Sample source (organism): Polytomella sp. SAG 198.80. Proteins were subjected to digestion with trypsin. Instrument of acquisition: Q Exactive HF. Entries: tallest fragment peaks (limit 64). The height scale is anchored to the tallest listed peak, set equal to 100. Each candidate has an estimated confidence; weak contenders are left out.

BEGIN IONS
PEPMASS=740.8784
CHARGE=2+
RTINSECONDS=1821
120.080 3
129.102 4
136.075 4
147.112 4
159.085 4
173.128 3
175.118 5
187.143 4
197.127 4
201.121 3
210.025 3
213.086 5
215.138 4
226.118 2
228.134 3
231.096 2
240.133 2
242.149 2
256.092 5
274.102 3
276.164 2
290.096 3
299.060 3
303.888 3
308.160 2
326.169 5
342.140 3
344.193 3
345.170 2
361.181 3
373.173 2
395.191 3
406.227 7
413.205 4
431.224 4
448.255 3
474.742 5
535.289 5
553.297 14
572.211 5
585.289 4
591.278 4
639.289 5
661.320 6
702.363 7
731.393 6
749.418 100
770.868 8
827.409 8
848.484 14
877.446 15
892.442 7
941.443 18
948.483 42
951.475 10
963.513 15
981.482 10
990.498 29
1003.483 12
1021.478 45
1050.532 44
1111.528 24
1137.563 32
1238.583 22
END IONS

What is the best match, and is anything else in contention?
ETLSSDVPVFSATK, confident, 99%

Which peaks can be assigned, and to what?
120.08 Imm-F, 129.10 y1-H2O, 147.11 y1, 213.09 b2-H2O, 231.10 b2, 290.10 int. SSD, 326.17 b3-H2O, 344.19 int. PVF, 406.23 y4, 413.21 b4-H2O, 431.22 int. PVFS, 535.29 y5-H2O, 553.30 y5, 749.42 y7, 848.48 y8, 963.51 y9, 1050.53 y10, 1137.56 y11

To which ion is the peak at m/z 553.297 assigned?
The signal at m/z 553.297 corresponds to y5, namely the last 5 residues (FSATK), charge 1+.